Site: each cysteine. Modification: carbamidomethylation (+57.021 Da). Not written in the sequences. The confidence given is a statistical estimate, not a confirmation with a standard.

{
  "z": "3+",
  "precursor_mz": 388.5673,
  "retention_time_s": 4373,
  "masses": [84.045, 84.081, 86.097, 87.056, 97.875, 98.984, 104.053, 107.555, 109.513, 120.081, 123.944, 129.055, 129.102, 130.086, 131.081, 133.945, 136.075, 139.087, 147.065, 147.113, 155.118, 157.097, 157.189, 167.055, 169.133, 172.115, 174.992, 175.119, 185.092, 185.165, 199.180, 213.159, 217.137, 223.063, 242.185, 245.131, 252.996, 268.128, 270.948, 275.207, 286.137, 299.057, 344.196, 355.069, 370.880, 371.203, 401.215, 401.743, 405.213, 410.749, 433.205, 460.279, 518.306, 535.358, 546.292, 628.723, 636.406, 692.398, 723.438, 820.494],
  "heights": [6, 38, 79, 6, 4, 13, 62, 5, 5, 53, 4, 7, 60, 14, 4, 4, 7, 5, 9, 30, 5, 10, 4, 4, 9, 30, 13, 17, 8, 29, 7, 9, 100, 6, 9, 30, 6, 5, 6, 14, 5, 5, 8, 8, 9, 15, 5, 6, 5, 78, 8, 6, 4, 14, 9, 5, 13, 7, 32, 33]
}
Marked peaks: 84.081 Imm-K-NH3 | 86.097 Imm-L/I | 104.053 Imm-M | 120.081 Imm-F | 129.102 y1-H2O | 130.086 y1-NH3 | 147.113 y1 | 157.097 int(PS-CO) | 185.092 int(PS) | 185.165 int(IV-CO) | 213.159 int(IV) | 217.137 a2 | 242.185 int(LK) | 245.131 b2 | 268.128 int(PST-H2O) | 275.207 y2 | 286.137 int(PST) | 344.196 b3 | 401.743 y7-H2O²⁺ | 410.749 y7²⁺ | 433.205 int(PSTF) | 460.279 y8²⁺ | 535.358 y4 | 546.292 int(PSTFL) | 636.406 y5 | 723.438 y6 | 820.494 y7
Candidate peptides:
1. MIVPSTFLKK, secure
Mods: none
Elemental formula: C55H94N12O13S
Theoretical neutral mass: 1162.6784 Da
Precursor mass error: +1.4 ppm
Intensity explained: 76%
Bonds covered: 7 of 9
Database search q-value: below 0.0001
Measured neutral mass: 1162.680 Da
Residues whose order the peaks leave open: M1-I2, F7-L8

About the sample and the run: Species: Bacillus atrophaeus ATCC 9372. Recorded for this sample: strain: ATCC 9372; material: spores; extract: SDS-PAGE single band, trypsin digest. Digested with trypsin. Spectrometer: Q Exactive HF.